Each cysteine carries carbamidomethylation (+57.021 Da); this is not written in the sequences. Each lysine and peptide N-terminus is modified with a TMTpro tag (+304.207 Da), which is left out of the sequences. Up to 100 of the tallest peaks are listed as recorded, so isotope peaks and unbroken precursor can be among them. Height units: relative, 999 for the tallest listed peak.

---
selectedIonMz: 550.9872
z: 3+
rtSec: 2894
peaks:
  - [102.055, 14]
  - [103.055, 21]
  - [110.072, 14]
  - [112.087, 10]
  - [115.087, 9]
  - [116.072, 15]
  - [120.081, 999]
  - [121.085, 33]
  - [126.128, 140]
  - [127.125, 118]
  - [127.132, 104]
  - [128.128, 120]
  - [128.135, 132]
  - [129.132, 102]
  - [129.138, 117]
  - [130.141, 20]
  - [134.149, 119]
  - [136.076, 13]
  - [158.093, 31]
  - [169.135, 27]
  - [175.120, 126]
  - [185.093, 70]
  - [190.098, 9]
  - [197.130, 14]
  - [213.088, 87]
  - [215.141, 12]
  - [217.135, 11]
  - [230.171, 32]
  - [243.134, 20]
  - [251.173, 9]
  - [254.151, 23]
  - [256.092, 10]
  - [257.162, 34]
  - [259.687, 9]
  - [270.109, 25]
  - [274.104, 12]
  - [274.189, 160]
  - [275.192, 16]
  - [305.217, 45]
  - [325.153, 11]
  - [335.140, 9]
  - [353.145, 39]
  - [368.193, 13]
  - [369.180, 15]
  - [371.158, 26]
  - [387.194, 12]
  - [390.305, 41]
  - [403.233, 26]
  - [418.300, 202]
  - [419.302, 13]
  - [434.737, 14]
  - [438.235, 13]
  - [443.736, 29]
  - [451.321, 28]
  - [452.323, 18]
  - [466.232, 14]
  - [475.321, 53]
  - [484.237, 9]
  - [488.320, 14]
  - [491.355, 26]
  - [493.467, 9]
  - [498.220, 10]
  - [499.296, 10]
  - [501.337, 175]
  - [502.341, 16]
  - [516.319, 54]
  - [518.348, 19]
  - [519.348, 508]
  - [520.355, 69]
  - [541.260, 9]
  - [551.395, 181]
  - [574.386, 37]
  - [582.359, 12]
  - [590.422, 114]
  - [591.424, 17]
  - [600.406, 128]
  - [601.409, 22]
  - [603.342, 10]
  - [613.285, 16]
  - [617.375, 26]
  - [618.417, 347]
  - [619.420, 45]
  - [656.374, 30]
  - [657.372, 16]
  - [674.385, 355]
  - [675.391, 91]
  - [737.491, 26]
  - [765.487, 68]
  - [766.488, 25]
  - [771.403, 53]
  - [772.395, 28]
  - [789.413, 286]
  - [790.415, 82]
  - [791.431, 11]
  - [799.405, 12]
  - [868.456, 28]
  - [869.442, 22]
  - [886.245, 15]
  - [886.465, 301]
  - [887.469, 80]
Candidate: LTVFPDGTLEVR
ID confidence: confident, 99%
Mods: only the fixed ones; Precursor mass error: +5.1 ppm; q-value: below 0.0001; Protein: Leucine-rich repeat and immunoglobulin-like domain-containing nogo receptor-interacting protein 1 (Lingo1, Q9D1T0); Location: 468-479; Organism: Mus musculus; Measured neutral mass: 1649.940 Da
Fragment annotation:
175.120: y1
274.189: y2
403.233: y3
516.319: y4
674.385: y6
789.413: y7
886.465: y8
443.736: y8(2+)
418.300: b1
519.348: b2
618.417: b3
765.487: b4
158.093: y1-NH3
257.162: y2-NH3
656.374: y6-H2O
771.403: y7-H2O
868.456: y8-H2O
869.442: y8-NH3
501.337: b2-H2O
600.406: b3-H2O
390.305: a1
491.355: a2
590.422: a3
737.491: a4
185.093: internal-PD-CO
197.130: internal-TL-H2O
213.088: internal-PD
215.141: internal-TL
243.134: internal-LE
256.092: internal-DGT-H2O
270.109: internal-PDG
274.104: internal-DGT
371.158: internal-PDGT
613.285: internal-PDGTLE
102.055: Imm-E
112.087: Imm-R-NH3
120.081: Imm-F
305.217: whole tag
126.128: reporter
127.125: reporter
127.132: reporter
128.128: reporter
128.135: reporter
129.132: reporter
129.138: reporter
130.141: reporter
134.149: reporter
121.085: Imm-F M+1
275.192: y2 M+1
419.302: b1 M+1
502.341: b2-H2O M+1
520.355: b2 M+1
591.424: a3 M+1
601.409: b3-H2O M+1
619.420: b3 M+1
657.372: y6-H2O M+1
675.391: y6 M+1
766.488: b4 M+1
790.415: y7 M+1
887.469: y8 M+1

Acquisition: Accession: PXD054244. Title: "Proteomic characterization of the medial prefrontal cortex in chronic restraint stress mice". Species sampled: Mus musculus. Sample details: material: medial prefrontal cortex. Protein cleavage by trypsin. Measured on Orbitrap Fusion Lumos.